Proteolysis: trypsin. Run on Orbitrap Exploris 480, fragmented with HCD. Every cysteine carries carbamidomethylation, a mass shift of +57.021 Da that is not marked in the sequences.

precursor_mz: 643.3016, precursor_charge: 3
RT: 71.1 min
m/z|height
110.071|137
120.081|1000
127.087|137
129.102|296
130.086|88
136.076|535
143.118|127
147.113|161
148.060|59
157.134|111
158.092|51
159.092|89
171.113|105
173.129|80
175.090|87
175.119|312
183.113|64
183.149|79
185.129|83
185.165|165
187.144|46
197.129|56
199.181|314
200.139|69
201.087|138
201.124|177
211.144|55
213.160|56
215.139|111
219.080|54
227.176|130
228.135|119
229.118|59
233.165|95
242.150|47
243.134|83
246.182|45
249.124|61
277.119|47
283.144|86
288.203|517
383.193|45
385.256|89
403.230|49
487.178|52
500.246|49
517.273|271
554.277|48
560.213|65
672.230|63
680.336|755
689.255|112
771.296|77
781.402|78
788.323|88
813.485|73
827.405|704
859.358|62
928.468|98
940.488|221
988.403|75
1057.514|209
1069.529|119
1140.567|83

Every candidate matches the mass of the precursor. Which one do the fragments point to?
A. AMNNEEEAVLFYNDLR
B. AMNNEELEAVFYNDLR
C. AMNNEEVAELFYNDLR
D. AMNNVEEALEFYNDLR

C fits best.

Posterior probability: 0.99
Peaks accounted for: immonium F at 120.081, immonium Y at 136.076, int. VA-28 at 143.118, y1-17 at 158.092, int. VA at 171.113, a2 at 175.090, y1 at 175.119, int. AE at 201.087, int. EV-28 at 201.124, int. EL-28 at 215.139, int. EV at 229.118, int. EL at 243.134, y2 at 288.203, y3 at 403.230, int. NNEE at 487.178, y4-17 at 500.246, y4 at 517.273, b5 at 560.213, b6-17 at 672.230, y5 at 680.336, b6 at 689.255, b7-17 at 771.296, b7 at 788.323, y6 at 827.405, b8 at 859.358, y7 at 940.488, b9 at 988.403, y8 at 1069.529, y9 at 1140.567